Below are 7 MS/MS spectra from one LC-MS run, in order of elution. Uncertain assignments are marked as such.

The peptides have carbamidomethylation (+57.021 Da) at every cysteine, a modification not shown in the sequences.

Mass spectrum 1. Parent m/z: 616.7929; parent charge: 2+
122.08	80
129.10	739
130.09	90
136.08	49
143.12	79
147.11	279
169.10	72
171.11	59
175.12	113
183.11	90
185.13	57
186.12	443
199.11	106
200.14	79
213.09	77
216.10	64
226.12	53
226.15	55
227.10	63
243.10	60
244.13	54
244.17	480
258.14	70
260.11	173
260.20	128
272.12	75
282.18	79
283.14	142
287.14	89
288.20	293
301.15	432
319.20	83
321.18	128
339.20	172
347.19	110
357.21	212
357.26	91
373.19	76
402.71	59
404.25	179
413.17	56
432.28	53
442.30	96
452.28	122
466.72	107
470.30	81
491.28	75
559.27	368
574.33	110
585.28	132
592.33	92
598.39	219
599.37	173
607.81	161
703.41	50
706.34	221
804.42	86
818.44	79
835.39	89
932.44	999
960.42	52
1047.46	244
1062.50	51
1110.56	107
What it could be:
1) GKDPEFPDAEK, 99%
Identified fragments: 129.10 is y1-H2O; 130.09 is y1-NH3; 147.11 is y1; 169.10 is b2-NH3; 186.12 is b2; 258.14 is y2-H2O; 283.14 is b3-H2O; 301.15 is b3; 347.19 is y3; 413.17 is internal-PDAE; 466.72 is y8^2; 559.27 is y5; 706.34 is y6; 835.39 is y7; 932.44 is y8; 1047.46 is y9

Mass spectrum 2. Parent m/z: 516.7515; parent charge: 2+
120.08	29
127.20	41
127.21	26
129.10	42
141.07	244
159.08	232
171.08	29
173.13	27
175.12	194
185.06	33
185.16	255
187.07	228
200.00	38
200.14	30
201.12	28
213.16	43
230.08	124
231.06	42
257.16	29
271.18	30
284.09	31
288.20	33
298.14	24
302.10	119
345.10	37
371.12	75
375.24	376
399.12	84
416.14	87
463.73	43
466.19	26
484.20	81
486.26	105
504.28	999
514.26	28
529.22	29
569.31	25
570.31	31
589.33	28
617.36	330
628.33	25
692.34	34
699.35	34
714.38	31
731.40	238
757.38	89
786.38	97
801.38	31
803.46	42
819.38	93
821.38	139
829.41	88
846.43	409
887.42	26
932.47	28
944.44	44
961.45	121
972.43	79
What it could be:
1) ADDNIESIR, 50%
2) ADDNIESLR, 50%
Identified fragments for the leading candidate: 159.08 is a2; 173.13 is internal-SI-CO; 175.12 is y1; 187.07 is b2; 201.12 is internal-SI; 230.08 is internal-DN; 231.06 is internal-DD; 271.18 is y2-NH3; 284.09 is b3-H2O; 288.20 is y2; 302.10 is b3; 345.10 is internal-DDN; 375.24 is y3; 399.12 is b4-NH3; 416.14 is b4; 486.26 is y4-H2O; 504.28 is y4; 529.22 is b5; 617.36 is y5; 714.38 is y6-NH3; 731.40 is y6; 829.41 is y7-NH3; 846.43 is y7; 944.44 is y8-NH3; 961.45 is y8

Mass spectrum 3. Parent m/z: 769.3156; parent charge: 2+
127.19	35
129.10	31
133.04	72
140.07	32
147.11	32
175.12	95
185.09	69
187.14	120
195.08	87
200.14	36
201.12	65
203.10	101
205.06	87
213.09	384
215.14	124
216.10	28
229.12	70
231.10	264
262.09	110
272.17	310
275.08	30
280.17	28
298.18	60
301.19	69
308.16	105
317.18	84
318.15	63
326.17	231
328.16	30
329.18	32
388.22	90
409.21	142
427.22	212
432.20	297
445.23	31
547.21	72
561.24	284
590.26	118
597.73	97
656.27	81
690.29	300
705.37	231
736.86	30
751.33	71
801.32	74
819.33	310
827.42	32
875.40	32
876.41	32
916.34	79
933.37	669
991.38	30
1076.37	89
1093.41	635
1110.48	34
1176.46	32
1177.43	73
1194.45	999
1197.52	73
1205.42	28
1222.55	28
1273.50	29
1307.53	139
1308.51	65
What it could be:
1) ETITCNEEECPR, 99%
Identified fragments: 133.04 is imm. C(cam); 175.12 is y1; 187.14 is internal-TI-CO; 203.10 is a2; 213.09 is b2-H2O; 215.14 is internal-TI; 231.10 is b2; 262.09 is internal-TC; 272.17 is y2; 275.08 is internal-CN; 326.17 is b3-H2O; 427.22 is b4-H2O; 432.20 is y3; 445.23 is b4; 547.21 is y8^2; 561.24 is y4; 597.73 is y9^2; 690.29 is y5; 801.32 is y6-H2O; 819.33 is y6; 916.34 is y7-NH3; 933.37 is y7; 1076.37 is y8-NH3; 1093.41 is y8; 1176.46 is y9-H2O; 1177.43 is y9-NH3; 1194.45 is y9; 1307.53 is y10

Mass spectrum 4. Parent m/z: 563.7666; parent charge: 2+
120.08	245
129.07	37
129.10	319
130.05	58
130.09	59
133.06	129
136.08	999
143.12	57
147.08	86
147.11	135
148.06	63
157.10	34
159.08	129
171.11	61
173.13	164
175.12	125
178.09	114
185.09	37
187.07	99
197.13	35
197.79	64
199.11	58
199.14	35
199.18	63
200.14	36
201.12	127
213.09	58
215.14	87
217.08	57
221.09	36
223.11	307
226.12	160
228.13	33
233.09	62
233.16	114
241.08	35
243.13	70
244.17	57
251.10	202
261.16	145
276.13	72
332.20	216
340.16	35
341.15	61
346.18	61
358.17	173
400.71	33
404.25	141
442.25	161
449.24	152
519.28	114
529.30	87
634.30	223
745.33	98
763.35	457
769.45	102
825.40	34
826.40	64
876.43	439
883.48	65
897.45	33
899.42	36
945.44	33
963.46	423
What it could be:
1) YSIEDDGSLK, 99%
Identified fragments: 129.10 is y1-H2O; 130.09 is y1-NH3; 136.08 is imm. Y; 147.11 is y1; 173.13 is internal-SI-CO; 201.12 is internal-SI; 215.14 is internal-IE-CO; 223.11 is a2; 233.09 is b2-H2O; 243.13 is internal-IE; 251.10 is b2; 346.18 is b3-H2O; 404.25 is y4; 519.28 is y5; 634.30 is y6; 745.33 is y7-H2O; 763.35 is y7; 876.43 is y8; 963.46 is y9

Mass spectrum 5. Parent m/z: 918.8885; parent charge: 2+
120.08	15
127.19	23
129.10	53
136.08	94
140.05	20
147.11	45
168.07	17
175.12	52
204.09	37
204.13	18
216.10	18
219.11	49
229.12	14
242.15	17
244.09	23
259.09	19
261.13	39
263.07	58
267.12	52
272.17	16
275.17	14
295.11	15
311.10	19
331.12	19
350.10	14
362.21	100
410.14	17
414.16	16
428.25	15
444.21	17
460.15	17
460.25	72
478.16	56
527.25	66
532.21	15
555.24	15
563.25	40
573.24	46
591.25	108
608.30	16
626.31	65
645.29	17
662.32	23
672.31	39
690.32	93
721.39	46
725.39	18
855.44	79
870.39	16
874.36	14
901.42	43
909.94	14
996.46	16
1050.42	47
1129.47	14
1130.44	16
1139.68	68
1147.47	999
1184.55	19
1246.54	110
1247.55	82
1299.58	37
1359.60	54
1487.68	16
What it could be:
1) M[+15.9949]DSGALVPGCEEDTSPR, 99%
Identified fragments: 175.12 is y1; 216.10 is internal-SGA; 242.15 is internal-GAL; 259.09 is internal-EE; 263.07 is b2; 272.17 is y2; 331.12 is internal-DSGA; 350.10 is b3; 414.16 is b5-CH4SO; 460.15 is b5-H2O; 460.25 is y4; 478.16 is b5; 527.25 is b6-CH4SO; 563.25 is a6; 573.24 is b6-H2O; 591.25 is b6; 626.31 is b7-CH4SO; 662.32 is a7; 672.31 is b7-H2O; 690.32 is b7; 1050.42 is y9; 1129.47 is y10-H2O; 1130.44 is y10-NH3; 1147.47 is y10; 1246.54 is y11; 1487.68 is y14

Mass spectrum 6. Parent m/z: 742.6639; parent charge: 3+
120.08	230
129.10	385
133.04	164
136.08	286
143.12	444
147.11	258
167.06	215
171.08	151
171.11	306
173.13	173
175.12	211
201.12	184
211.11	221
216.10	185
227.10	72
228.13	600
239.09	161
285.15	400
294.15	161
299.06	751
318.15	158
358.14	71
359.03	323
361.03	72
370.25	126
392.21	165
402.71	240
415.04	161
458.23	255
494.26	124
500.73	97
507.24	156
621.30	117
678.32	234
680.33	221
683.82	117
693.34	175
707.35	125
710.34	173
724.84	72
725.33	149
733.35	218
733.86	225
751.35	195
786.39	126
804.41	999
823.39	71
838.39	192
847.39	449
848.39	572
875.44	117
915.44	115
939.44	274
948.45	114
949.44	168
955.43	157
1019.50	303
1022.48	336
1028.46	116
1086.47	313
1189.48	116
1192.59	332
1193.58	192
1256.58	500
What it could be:
1) GLM[+15.9949]TTCHAM[+15.9949]TASQPTVDGTSK, 90%
Identified fragments: 129.10 is y1-H2O; 133.04 is imm. C(cam); 143.12 is a2; 147.11 is y1; 171.11 is b2; 318.15 is b3; 392.21 is y4; 402.71 is y8^2; 507.24 is y5; 707.35 is y7; 786.39 is y8-H2O; 804.41 is y8; 915.44 is y9-NH3; 1019.50 is y10; 1189.48 is b11-H2O

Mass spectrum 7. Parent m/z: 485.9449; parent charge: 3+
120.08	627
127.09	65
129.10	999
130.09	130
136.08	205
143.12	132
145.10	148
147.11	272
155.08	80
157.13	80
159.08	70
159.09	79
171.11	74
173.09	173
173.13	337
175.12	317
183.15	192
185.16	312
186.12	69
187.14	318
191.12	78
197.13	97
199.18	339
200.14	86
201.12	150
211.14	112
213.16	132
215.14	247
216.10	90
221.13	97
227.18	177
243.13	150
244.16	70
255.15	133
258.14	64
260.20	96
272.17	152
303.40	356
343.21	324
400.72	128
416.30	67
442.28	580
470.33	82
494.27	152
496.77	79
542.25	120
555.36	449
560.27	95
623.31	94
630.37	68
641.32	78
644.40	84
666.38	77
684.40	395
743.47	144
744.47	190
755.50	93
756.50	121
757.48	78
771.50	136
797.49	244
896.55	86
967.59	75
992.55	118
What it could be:
1) ATSSAAAVLEIVAPR, 99%
Identified fragments: 145.10 is a2; 155.08 is b2-H2O; 173.09 is b2; 175.12 is y1; 255.15 is y2-NH3; 272.17 is y2; 343.21 is y3; 442.28 is y4; 542.25 is b7-H2O; 555.36 is y5; 560.27 is b7; 641.32 is b8-H2O; 666.38 is y6-H2O; 684.40 is y6; 797.49 is y7; 896.55 is y8; 967.59 is y9

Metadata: Protease: trypsin. The technique used to fragment the peptides was HCD.